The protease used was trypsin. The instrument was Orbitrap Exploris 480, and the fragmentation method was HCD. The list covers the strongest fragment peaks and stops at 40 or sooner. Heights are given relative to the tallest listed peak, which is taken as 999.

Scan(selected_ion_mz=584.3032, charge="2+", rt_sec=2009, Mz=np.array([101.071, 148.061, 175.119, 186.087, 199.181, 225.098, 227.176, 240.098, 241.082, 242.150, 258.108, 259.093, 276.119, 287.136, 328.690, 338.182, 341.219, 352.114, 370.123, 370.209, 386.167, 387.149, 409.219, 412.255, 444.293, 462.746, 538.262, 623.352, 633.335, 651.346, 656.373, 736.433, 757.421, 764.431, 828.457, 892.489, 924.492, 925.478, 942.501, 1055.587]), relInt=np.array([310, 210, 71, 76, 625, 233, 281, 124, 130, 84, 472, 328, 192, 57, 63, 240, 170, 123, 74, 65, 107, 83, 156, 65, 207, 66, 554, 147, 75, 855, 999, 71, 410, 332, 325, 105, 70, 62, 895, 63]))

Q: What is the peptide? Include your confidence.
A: SHIAEILQQE [confident, 99%]

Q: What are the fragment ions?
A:
y1 148.061
y2 276.119
b2 225.098
b3 338.182
b4 409.219
b5 538.262
b6 651.346
b7 764.431
b8 892.489
y2-H2O 258.108
y2-NH3 259.093
y3-H2O 386.167
y3-NH3 387.149
b6-H2O 633.335
a6 623.352
a7 736.433
internal-IL-CO 199.181
internal-IL 227.176
internal-LQ 242.150
internal-LQQ 370.209
imm Q 101.071

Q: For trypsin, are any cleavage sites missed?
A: No, none.